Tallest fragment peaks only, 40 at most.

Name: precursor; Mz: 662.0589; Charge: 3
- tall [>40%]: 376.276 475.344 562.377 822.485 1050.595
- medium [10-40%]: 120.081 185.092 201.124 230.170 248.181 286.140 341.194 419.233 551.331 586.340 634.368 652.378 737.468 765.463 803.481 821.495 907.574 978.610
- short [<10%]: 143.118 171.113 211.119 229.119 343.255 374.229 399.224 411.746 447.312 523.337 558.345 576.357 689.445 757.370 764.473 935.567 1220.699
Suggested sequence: [Acetyl]-AARPITLGIDLGTTSVK[TMT6plex]
Confidence in the match: near certain, 99%
Chemical formula: C85[13C]4H155N22[15N]O27; Calculated mass: 1983.1567 Da; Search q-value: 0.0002; From protein: Sedoheptulokinase (SHPK, Q9UHJ6); Protein positions: 2-18; Species: Homo sapiens; Precursor neutral mass: 1983.155 Da; Residues the ladder does not order: A1-A2, P4-I5
What each peak is: LG-CO internal = 143.118; LG internal = 171.113; b2 = 185.092; ID-CO internal = 201.124; ID internal = 229.119; whole tag = 230.170; GID internal = 286.140; b3 = 341.194; b7-H2O++ = 374.229; y1 = 376.276; LGID internal = 399.224; b8++ = 411.746; y2 = 475.344; a5 = 523.337; b5 = 551.331; y3 = 562.377; b6-H2O = 634.368; b6 = 652.378; a7 = 737.468; y5 = 764.473; b7 = 765.463; y6-H2O = 803.481; y6 = 821.495; b8 = 822.485; a9 = 907.574; b9 = 935.567; b10 = 1050.595; b12 = 1220.699

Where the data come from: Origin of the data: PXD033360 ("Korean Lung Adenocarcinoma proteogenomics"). The analysed material came from Homo sapiens. Sample details: material: lung tissue; clinical group: never-smoker lung adenocarcinoma without EGFR or ALK alteration; extract: tryptic peptides, high-pH reversed-phase fraction, global proteome; fraction: 4. Digestion protease: trypsin. Note that the data were acquired on Q Exactive with HCD fragmentation.